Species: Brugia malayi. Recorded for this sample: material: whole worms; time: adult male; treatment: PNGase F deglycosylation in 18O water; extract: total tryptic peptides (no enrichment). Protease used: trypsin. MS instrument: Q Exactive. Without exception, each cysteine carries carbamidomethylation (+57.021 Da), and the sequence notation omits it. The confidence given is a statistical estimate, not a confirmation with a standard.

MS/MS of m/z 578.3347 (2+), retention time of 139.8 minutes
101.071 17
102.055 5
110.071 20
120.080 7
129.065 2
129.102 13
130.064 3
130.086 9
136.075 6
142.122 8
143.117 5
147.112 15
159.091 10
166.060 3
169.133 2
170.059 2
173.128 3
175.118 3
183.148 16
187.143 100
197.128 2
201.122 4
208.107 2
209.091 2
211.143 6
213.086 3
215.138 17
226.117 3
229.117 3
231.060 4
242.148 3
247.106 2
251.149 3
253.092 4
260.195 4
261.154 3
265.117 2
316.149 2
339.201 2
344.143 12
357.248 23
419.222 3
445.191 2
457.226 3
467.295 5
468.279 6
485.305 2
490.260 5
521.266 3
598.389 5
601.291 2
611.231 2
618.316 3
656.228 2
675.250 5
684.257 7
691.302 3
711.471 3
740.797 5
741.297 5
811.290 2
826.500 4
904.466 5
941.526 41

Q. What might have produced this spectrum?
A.
1. TIDDLLQPIK | high

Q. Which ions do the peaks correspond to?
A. 147.112 -> y1, 260.195 -> y2, 357.248 -> y3, 485.305 -> y4, 598.389 -> y5, 711.471 -> y6, 826.500 -> y7, 941.526 -> y8, 215.138 -> b2, 445.191 -> b4, 129.102 -> y1-18, 130.086 -> y1-17, 467.295 -> y4-18, 468.279 -> y4-17, 197.128 -> b2-18, 187.143 -> a2, 183.148 -> PI-28 internal, 201.122 -> ID-28 internal, 211.143 -> PI internal, 226.117 -> QP internal, 229.117 -> ID internal, 231.060 -> DD internal, 242.148 -> LQ internal, 339.201 -> LQP internal, 344.143 -> IDD internal, 457.226 -> IDDL internal, 101.071 -> imm. Q

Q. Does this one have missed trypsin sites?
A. The peptide contains none.